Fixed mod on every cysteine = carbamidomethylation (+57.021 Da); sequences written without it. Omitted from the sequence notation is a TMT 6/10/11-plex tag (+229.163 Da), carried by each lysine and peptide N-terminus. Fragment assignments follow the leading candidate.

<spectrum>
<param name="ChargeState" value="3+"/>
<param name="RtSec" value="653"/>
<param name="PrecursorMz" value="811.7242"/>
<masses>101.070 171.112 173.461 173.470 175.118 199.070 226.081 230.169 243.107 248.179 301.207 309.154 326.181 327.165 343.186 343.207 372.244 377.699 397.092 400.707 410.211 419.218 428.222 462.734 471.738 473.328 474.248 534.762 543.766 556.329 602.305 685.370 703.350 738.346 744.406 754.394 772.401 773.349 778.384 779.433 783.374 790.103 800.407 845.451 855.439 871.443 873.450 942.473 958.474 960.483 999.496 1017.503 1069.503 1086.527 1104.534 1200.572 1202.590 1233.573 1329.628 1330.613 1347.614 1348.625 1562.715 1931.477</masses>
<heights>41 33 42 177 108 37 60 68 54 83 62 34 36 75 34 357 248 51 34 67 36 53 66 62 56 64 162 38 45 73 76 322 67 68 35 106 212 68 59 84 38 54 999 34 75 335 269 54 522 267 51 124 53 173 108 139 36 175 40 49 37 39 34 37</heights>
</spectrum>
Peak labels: 175.12 -> y1, 343.21 -> y3, 474.25 -> y4, 602.31 -> y5, 703.35 -> y6, 800.41 -> y7, 400.71 -> y7^2, 871.44 -> y8, 958.47 -> y9, 1086.53 -> y10, 543.77 -> y10^2, 1200.57 -> y11, 1329.63 -> y12, 301.21 -> b1, 372.24 -> b2, 556.33 -> b4, 685.37 -> b5, 772.40 -> b6, 873.45 -> b7, 960.48 -> b8, 1017.50 -> b9, 1104.53 -> b10, 1233.57 -> b11, 1347.61 -> b12, 1562.72 -> b14, 326.18 -> y3-17, 783.37 -> y7-17, 1069.50 -> y10-17, 534.76 -> y10-18^2, 754.39 -> b6-18, 855.44 -> b7-18, 942.47 -> b8-18, 999.50 -> b9-18, 744.41 -> a6, 845.45 -> a7, 243.11 -> internal NQ, 309.15 -> internal PTQ-18, 327.17 -> internal PTQ, 101.07 -> imm(Q), 230.17 -> tag ion, 1348.63 -> b12+i
Hits: {"AAPSESTSGSENQSAPTQMPAR": "99%"}
Chemical formula: C95[13C]4H162N29[15N]O39S; Backbone bonds with an ion: 19 of 21; From protein: C2H2-type transcription factor MSN2 (CTHT_0009360, G0S0A8); Protein positions: 425-446; Taxon: Chaetomium thermophilum; Residues whose order the peaks leave open: P3-S4, P20-A21

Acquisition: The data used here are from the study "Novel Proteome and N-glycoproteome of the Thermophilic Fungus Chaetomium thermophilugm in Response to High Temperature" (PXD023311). Material from Thermochaetoides thermophila was analysed. Conditions of this sample: strain: CGMCC 3.17990; material: mycelium; medium: CCM medium; time: 3 days growth; temperature: 30, 50 and 55 °C mixed in one TMT set; fraction: 6. Digest: trypsin. Mass spectrometer: Q Exactive Plus. Fragmentation method: HCD.